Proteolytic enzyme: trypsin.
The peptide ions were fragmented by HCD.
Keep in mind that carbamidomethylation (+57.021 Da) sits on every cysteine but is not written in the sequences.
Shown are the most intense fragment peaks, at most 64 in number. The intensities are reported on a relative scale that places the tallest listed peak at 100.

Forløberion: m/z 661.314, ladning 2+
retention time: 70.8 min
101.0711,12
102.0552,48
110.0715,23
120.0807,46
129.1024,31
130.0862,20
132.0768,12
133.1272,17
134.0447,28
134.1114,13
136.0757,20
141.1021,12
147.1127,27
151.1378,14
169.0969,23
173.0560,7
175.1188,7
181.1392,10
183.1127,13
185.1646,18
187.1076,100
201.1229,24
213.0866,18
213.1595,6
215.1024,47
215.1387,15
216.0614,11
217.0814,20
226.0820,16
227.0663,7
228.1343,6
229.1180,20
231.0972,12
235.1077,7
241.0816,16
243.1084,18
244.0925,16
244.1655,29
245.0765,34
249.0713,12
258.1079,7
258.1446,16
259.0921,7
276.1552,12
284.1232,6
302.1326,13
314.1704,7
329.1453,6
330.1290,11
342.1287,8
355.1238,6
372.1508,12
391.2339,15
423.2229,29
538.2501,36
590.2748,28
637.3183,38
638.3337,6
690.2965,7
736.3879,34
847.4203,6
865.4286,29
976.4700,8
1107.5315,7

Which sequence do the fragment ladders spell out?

Precursor (2+) at m/z 661.314: neutral mass 1320.613 Da.

y ladder, read from the C-terminal end, beginning with water plus a proton (19.018):
y1 147.1127: +128.0949 = K
y2 276.1552: +129.0425 = E
y3 423.2229: +147.0677 = F
y4 538.2501: +115.0272 = D
y5 637.3183: +99.0682 = V
y6 736.3879: +99.0696 = V
y7 865.4286: +129.0407 = E
y9 1107.5315: +242.1029 = possibly N + Q
Whole peptide (MH+) minus the last y ion: 214.09 = possibly D + V

b series, read from the N-terminus, starting from a proton (1.007):
b2 215.1024: +214.0951 = possibly D + V
b3 329.1453: +114.0429 = N

Across the two ladders, b 329.1453 to the complement of y 865.4286: 128.05 = Q

Reading, N- to C-terminus: [gap 214.0951]NQEVVDFEK (unresolved stretches are given as masses).

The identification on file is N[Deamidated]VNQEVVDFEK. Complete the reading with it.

- N[Deamidated]V: calculated 214.095, observed 214.0951
Its calculated mass is 1320.620 Da, and the precursor gives 1320.613.

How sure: near certain, 99%
Peak annotations: {"y1": 147.11, "y2": 276.16, "y3": 423.22, "y4": 538.25, "y5": 637.32, "y6": 736.39, "y7": 865.43, "y9": 1107.53, "b2": 215.10, "b3": 329.15, "y1-H2O": 129.10, "y1-NH3": 130.09, "y2-H2O": 258.14, "y7-H2O": 847.42, "y8-NH3": 976.47, "a2": 187.11, "int. VVD": 314.17, "int. NQE": 372.15, "imm Q": 101.07, "imm E": 102.06, "imm F": 120.08}